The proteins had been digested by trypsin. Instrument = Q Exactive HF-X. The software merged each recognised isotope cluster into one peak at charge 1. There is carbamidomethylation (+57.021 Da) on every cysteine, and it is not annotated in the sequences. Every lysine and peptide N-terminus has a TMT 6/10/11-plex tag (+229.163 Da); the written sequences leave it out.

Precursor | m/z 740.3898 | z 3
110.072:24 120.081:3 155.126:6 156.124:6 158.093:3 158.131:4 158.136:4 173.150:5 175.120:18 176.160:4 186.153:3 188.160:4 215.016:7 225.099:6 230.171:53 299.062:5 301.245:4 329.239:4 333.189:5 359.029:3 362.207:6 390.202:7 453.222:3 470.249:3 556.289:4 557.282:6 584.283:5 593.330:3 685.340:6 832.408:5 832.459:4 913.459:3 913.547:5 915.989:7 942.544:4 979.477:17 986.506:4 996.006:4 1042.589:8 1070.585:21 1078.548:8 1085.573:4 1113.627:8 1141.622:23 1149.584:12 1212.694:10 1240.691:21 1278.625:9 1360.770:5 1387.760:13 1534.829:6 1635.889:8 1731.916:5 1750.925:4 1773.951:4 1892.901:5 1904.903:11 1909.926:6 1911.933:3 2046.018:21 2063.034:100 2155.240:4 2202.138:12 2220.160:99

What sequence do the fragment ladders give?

In neutral form, the 3+ precursor at m/z 740.3898 has a mass of 2218.148 Da.

Start at 19.018 (water plus a proton) and follow the y series from the C-terminus:
y1 175.120: +156.102 = R
y3 333.189: +158.069 = a gap that may be A + S, or G + T (this step gives no order)
y4 470.249: +137.060 = H
y5 557.282: +87.033 = S
y6 685.340: +128.058 = Q
y7 832.408: +147.068 = F
y8 979.477: +147.069 = F
y9 1078.548: +99.071 = V
y10 1149.584: +71.036 = A
y11 1278.625: +129.041 = E
y12 1635.889: +357.264 = K(+229.16)
Spacing between the final y ion and MH+: 583.27 = residues not identified by this step

b-ion ladder, read starting at the N-terminus, from a single proton (1.007):
b1 390.202: +389.195 = C(+57.02) with the terminal +229.16
b3 584.283: +194.081 = a gap that may be G + H (this step gives no order)
b5 1070.585: +486.302 = a gap that may be E + K(+229.16) (this step gives no order)
b6 1141.622: +71.037 = A
b7 1240.691: +99.069 = V
b8 1387.760: +147.069 = F
b9 1534.829: +147.069 = F

Reading, N- to C-terminus: C[194.081]KEAVFFQSH[158.069]R (unresolved stretches are given as masses).

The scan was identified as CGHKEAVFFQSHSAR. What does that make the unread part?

194.081 = GH (calculated 194.080)
158.069 = SA (calculated 158.069)
Calculated mass 2218.147 Da; observed 2218.148 Da.

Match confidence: 0.99
Annotated peaks: 230.171 = cleaved tag, 110.072 = immonium H, 1141.622 = b6, 1070.585 = b5, 1240.691 = b7, 175.120 = y1, 979.477 = y8, 1387.760 = b8, 1149.584 = y10, 1212.694 = a7, 1278.625 = y11, 1042.589 = a5, 1635.889 = y12, 1078.548 = y9, 1113.627 = a6, 390.202 = b1, 362.207 = a1, 557.282 = y5, 685.340 = y6, 1534.829 = b9, 1731.916 = b11-H2O, 584.283 = b3, 832.408 = y7, 333.189 = y3, 556.289 = a3, 470.249 = y4, 120.081 = immonium F, 158.093 = y1-NH3, 453.222 = y4-NH3